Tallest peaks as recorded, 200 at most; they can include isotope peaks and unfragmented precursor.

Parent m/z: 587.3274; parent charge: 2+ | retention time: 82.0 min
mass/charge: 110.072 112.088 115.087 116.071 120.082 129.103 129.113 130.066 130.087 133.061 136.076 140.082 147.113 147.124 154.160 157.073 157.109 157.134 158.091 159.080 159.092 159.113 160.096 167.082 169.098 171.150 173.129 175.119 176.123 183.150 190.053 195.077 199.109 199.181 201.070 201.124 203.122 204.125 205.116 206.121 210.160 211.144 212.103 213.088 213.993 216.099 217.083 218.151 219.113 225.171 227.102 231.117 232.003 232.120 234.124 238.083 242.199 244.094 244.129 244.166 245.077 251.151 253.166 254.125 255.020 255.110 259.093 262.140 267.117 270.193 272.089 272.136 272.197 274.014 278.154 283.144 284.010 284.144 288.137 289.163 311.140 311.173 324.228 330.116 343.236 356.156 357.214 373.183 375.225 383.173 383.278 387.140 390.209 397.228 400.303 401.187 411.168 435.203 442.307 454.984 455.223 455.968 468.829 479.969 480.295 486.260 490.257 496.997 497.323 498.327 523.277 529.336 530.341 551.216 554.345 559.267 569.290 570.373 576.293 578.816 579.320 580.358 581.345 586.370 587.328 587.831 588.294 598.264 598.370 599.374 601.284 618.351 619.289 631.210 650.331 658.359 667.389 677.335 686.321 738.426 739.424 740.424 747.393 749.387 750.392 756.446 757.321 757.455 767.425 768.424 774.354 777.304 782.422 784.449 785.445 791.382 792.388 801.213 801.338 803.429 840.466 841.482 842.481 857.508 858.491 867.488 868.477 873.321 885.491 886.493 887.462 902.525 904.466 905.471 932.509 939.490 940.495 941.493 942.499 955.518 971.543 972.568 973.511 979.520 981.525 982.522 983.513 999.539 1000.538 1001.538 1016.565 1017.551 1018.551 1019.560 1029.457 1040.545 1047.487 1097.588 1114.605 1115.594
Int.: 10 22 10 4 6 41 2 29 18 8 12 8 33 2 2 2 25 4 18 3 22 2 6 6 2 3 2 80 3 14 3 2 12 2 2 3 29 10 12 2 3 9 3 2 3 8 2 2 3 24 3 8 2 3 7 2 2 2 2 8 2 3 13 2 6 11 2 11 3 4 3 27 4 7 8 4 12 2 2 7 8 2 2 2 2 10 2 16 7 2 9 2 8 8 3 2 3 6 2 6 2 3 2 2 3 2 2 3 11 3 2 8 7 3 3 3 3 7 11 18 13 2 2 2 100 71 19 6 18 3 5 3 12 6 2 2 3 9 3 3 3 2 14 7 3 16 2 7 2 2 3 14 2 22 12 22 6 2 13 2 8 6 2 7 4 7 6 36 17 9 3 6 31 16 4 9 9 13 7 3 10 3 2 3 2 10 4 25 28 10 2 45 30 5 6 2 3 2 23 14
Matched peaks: 112.088 is imm. R-NH3, 129.113 is a1, 157.109 is y1-H2O, 158.091 is y1-NH3, 159.092 is imm. W, 160.096 is imm. W+i, 175.119 is y1, 176.123 is y1+i, 242.199 is a2, 253.166 is b2-NH3, 270.193 is b2, 272.136 is y2-NH3, 289.163 is y2, 373.183 is y3-NH3, 383.278 is b3, 390.209 is y3, 480.295 is b4-NH3, 497.323 is b4, 498.327 is b4+i, 559.267 is y4-NH3, 570.373 is a5, 576.293 is y4, 578.816 is parent-NH3²⁺, 579.320 is parent-NH3²⁺+i, 580.358 is b5-H2O, 581.345 is b5-NH3, 587.328 is parent²⁺, 587.831 is parent²⁺+i, 598.370 is b5, 599.374 is b5+i, 677.335 is y5, 767.425 is b6-NH3, 768.424 is b6-NH3+i, 774.354 is y6-NH3, 784.449 is b6, 791.382 is y6, 792.388 is y6+i, 867.488 is b7-H2O, 868.477 is b7-NH3, 885.491 is b7, 886.493 is b7+i, 904.466 is y7, 905.471 is y7+i, 971.543 is a8, 981.525 is b8-H2O, 982.522 is b8-NH3, 999.539 is b8, 1000.538 is b8+i, 1001.538 is b8+2i, 1017.551 is y8, 1018.551 is y8+i, 1019.560 is y8+2i
Candidates: {"RLLNTWTNR": "99%"}
Mass error: -1.0 ppm; Intensity explained: 48%; Protein's organism: Homo sapiens; Measured neutral mass: 1172.640 Da; Residues the ladder does not order: none

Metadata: Sample origin: Homo sapiens. Recorded for this sample: strain: HEK293T; material: cells; method: Q Exactive, data-dependent MS/MS. Proteolysis: trypsin. Fragmentation: HCD.